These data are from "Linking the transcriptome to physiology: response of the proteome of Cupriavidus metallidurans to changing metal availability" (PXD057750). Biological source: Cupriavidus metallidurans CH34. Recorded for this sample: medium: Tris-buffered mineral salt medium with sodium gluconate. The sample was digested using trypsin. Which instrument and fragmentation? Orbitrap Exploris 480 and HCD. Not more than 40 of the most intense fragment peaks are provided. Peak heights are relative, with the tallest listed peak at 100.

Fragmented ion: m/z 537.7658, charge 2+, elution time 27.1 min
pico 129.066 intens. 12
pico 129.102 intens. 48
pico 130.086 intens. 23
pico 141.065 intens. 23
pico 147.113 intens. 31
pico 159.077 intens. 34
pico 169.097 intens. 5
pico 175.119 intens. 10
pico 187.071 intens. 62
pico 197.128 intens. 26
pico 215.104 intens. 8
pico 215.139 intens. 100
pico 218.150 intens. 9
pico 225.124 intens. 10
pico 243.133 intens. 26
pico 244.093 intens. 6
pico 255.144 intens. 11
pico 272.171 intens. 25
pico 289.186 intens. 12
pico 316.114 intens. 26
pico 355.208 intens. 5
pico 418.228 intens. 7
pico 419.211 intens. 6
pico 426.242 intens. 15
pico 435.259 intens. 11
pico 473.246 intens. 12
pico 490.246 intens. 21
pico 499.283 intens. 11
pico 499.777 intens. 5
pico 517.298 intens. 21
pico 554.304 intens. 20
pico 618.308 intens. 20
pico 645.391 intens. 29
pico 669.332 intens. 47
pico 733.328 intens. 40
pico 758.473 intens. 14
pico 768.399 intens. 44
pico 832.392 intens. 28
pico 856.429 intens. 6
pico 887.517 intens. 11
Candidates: {"EIVDQAM(ox)PR": "confident"}
Calculated monoisotopic mass: 1073.5175 Da; Precursor mass error: -0.5 ppm; Explained intensity: 48%; Bonds covered: 8 of 8; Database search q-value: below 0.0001; Protein match: Transcriptional regulator (Rmet_3937, Q1LGC1); Species: Cupriavidus metallidurans; Order not shown by the fragments: none
What each peak is:
ion	m/z
y1	175.119
y2	272.171
y3	419.211
y4	490.246
y5	618.308
y6	733.328
y7	832.392
y8 2+	473.246
b2	243.133
y2-NH3	255.144
y3-CH4SO	355.208
y5-CH4SO	554.304
y6-CH4SO	669.332
y7-CH4SO	768.399
b2-H2O	225.124
a2	215.139